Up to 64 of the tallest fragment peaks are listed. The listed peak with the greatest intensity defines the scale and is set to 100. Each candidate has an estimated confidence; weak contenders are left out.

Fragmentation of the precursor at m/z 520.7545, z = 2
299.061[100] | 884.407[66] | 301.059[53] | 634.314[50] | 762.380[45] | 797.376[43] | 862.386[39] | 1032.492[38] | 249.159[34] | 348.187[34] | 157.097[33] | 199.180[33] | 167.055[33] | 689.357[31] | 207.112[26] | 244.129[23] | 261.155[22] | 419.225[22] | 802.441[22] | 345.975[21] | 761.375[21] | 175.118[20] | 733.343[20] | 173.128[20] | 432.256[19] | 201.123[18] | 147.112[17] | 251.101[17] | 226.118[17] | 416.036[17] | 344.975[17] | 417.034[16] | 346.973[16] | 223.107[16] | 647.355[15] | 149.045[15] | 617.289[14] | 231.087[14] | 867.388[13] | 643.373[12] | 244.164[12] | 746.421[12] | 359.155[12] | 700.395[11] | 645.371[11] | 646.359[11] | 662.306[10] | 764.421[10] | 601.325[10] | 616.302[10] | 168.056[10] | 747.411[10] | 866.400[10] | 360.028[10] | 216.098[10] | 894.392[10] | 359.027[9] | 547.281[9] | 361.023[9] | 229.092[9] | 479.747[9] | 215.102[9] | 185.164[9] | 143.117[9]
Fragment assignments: y1 +K = 147.112 | y2 +N = 261.155 | y3 +S = 348.187 | y4 +A = 419.225 | y6 +NT = 634.314 | y7 +Y = 797.376 | y8 +S = 884.407 | b1 +(carb)-L = 157.097 | b2 +S = 244.129 | b8 = 894.392 | y6-H2O = 616.302 | y6-NH3 = 617.289 | y8-H2O = 866.400 | y8-NH3 = 867.388 | b2-H2O = 226.118
Proposed sequence: (carb)-LSYNTASNK - 90%
Chemical formula: C43H69N13O17
Theoretical neutral mass: 1039.4934 Da
Precursor mass error: +1.0 ppm
Share of listed intensity explained: 29%
Bond coverage: 7 of 8
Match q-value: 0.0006
Observed mass: 1039.494 Da
Order not fixed by the main ion series: N4-T5

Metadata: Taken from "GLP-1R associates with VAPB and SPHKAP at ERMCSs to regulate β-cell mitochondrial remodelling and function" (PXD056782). Sampled organism(s): Rattus norvegicus. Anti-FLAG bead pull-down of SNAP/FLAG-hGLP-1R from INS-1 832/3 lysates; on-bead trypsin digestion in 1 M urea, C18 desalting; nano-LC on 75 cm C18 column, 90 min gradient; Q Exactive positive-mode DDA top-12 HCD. Conditions of this sample: material: beta cell line (insulinoma cells); extract: anti-FLAG co-immunoprecipitate, on-bead tryptic digest. Digestion was done with trypsin. The mass spectrometer used was Q Exactive, with HCD as the fragmentation method.